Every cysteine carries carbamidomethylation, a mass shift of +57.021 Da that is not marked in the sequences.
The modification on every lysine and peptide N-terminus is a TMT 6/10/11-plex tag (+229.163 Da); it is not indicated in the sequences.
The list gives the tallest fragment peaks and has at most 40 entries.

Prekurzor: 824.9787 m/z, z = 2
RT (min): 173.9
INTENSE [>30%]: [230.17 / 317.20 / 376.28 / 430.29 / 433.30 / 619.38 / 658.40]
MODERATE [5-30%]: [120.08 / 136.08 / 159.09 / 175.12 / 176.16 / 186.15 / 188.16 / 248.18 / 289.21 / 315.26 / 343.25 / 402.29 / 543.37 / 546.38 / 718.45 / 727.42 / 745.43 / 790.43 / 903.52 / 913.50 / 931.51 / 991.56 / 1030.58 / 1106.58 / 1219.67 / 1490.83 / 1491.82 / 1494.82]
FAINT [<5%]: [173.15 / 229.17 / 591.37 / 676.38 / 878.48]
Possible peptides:
1. SILDSWVWGK (secure, 99%)
Theoretical neutral mass: 1647.9390 Da
Share of listed intensity explained: 79%
Bond coverage: 9 of 9
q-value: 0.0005
Protein match: E3 ubiquitin-protein ligase HERC2 (HERC2, O95714)
Position in protein: 96-105
Protein's organism: Homo sapiens
Observed mass: 1647.943 Da
Interpreted peaks:
ion	m/z
y1	376.28
y2	433.30
y3	619.38
y4	718.45
y6	991.56
y7	1106.58
y8	1219.67
b1	317.20
b2	430.29
b3	543.37
b4	658.40
b5	745.43
b6	931.51
b7	1030.58
b5-H2O	727.42
b6-H2O	913.50
a1	289.21
a2	402.29
a6	903.52
imm W	159.09
intact tag	230.17

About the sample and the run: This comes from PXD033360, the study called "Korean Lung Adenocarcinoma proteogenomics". Species of origin: Homo sapiens. Sample conditions: material: lung tissue; clinical group: never-smoker lung adenocarcinoma without EGFR or ALK alteration; extract: tryptic peptides, high-pH reversed-phase fraction, global proteome; fraction: 2. Proteins were proteolysed with trypsin. Instrument: Q Exactive; fragmentation: HCD.